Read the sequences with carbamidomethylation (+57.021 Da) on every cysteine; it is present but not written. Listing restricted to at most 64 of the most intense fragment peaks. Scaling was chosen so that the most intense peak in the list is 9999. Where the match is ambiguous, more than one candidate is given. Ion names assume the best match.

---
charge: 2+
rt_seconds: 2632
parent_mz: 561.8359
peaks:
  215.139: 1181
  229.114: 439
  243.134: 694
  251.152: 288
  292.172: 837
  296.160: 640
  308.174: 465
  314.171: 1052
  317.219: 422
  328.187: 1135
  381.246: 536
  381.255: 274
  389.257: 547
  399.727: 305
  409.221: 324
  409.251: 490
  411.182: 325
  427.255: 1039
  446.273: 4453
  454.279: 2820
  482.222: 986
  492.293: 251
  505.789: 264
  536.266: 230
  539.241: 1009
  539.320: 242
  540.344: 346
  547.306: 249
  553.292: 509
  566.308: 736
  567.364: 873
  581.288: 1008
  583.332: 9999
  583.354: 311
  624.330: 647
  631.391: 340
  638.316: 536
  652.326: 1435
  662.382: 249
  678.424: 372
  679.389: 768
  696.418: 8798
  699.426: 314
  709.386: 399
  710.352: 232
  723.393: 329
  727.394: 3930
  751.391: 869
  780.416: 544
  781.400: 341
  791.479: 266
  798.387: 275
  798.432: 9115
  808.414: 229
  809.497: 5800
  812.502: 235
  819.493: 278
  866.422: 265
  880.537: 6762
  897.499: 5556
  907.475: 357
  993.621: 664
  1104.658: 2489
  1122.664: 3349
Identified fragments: y3 (389.257); y4 (446.273); y5 (583.332); y5++ (292.172); y6 (696.418); y7 (809.497); y8 (880.537); y9 (993.621); b2 (243.134); b3 (314.171); b4 (427.255); b5 (540.344); y5-NH3 (566.308); y6-NH3 (679.389); y7-H2O (791.479); b3-H2O (296.160); b4-H2O (409.251); a2 (215.139); parent (1122.664); int LH (251.152); int LHG (308.174); int LHGT (409.221)
ID: ELALLHGTLR, secure
Mods: none | Precursor mass error: +1.4 ppm | Intensity explained: 54% | Cleavages seen: 7 of 9 | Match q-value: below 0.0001 | Neutral mass: 1121.657 Da

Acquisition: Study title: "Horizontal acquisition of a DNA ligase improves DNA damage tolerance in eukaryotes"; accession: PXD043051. Biological source: Adineta vaga. Experimental condition: material: whole animal soluble protein extract. Digestion was done with trypsin. The data come from timsTOF Pro.